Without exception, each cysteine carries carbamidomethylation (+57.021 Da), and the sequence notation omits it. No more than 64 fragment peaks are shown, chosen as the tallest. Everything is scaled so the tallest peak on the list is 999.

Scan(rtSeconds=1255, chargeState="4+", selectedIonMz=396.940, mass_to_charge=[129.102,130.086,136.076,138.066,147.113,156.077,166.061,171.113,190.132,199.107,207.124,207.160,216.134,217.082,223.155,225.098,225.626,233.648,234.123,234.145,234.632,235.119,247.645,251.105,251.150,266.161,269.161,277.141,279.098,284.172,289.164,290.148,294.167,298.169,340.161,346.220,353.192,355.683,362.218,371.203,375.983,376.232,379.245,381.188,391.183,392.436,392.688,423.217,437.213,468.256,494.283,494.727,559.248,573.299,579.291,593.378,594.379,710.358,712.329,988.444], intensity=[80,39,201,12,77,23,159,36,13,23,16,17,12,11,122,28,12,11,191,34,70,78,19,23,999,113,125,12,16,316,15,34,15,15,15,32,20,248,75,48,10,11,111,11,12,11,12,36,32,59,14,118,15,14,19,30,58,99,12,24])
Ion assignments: y1 = 147.113 | y2 = 234.145 | y3 = 371.203 | y4 = 468.256 | y4^2+ = 234.632 | y6 = 712.329 | b2 = 294.167 | b4 = 494.283 | b4^2+ = 247.645 | b5^2+ = 298.169 | b6 = 710.358 | b6^2+ = 355.683 | b7^2+ = 437.213 | b8 = 988.444 | b8^2+ = 494.727 | b9^2+ = 559.248 | y1-H2O = 129.102 | y1-NH3 = 130.086 | y2-H2O = 216.134 | y3-H2O = 353.192 | y4-H2O^2+ = 225.626 | y5-H2O = 579.291 | y5-H2O^2+ = 290.148 | b2-NH3 = 277.141 | b5-H2O^2+ = 289.164 | parent-H2O^4+ = 392.436 | parent-NH3^4+ = 392.688 | immonium Y = 136.076
Candidate: HRLSTDYDEPHSK
Estimated probability: 99%
Modifications: none | Backbone bonds with an ion: 10 of 12 | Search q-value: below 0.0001 | Source protein: Uncharacterized protein LOC113495061 isoform X1 (LOC113495061, A0A7E5VME9) | Organism: Trichoplusia ni | Measured neutral mass: 1583.731 Da

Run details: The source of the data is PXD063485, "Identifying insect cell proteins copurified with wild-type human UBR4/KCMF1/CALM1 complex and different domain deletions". The sample under study is from Trichoplusia ni. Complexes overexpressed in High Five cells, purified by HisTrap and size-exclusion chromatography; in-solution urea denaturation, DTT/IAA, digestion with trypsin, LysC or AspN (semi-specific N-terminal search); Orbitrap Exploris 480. Conditions of this sample: strain: High Five cells; material: purified recombinant human UBR4/KCMF1/CALM1 complex with copurified insect proteins; extract: HisTrap affinity and size-exclusion purification. Proteolytic enzyme: trypsin. Note that the data were acquired on Orbitrap Exploris 480 with HCD fragmentation.